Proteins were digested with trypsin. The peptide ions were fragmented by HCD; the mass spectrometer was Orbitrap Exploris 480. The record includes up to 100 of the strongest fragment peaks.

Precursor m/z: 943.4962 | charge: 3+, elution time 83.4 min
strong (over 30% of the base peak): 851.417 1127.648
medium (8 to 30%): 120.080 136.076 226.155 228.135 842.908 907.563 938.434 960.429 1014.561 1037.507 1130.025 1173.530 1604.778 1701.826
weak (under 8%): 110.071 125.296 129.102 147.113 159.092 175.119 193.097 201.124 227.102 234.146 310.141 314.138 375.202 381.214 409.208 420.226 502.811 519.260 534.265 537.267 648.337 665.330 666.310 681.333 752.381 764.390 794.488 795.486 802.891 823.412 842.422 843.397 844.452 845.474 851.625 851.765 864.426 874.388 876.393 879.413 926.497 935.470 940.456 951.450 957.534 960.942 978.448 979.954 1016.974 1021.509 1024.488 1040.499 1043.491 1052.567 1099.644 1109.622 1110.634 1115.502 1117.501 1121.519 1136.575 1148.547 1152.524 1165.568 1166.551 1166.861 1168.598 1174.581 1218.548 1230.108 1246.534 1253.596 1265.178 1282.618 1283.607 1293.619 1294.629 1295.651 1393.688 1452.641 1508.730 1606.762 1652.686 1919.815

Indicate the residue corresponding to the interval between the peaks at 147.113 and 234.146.
The distance between the peaks is 87.033, which fits the residue mass of serine (S), 87.032.

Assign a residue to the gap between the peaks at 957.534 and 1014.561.
Gap 57.027: glycine (G), residue mass 57.021.

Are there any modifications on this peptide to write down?
No reportable modification.

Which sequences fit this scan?
1. GYPKPLTSLGLPPDVQQVDAAFNWSK (0.99)

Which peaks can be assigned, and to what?
y15²⁺ 851.417
b11 1127.648
y9 1037.507
y8 938.434
b10 1014.561
internal VQ 228.135
y14 1604.778
imm. Y 136.076
imm. F 120.080
y15 1701.826
internal PK 226.155
y15-NH3²⁺ 842.908
internal PPDVQQ 665.330
y10 1165.568
internal PPD 310.141
internal PPDVQ 537.267
y7 823.412
y1-H2O 129.102
y2 234.146
internal PPDV 409.208
y5 681.333
y11 iso1 1294.629
y4 534.265
a2 193.097
y11 1293.619
y6 752.381
y9²⁺ 519.260
imm. W 159.092
y3 420.226
y1 147.113
y10-NH3 1148.547
b11-NH3 1110.634
b8 844.452
y15-H2O²⁺ 842.422
internal SL 201.124
b11-H2O 1109.622
b9 957.534
y14²⁺ 802.891

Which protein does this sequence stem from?
72 kDa type IV collagenase (Mmp2, P33434), residues 553 to 578.

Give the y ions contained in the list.
y1, y2, y3, y4, y5, y6, y7, y8, y9, y10, y11, y14 and y15.

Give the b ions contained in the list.
b8, b9, b10 and b11.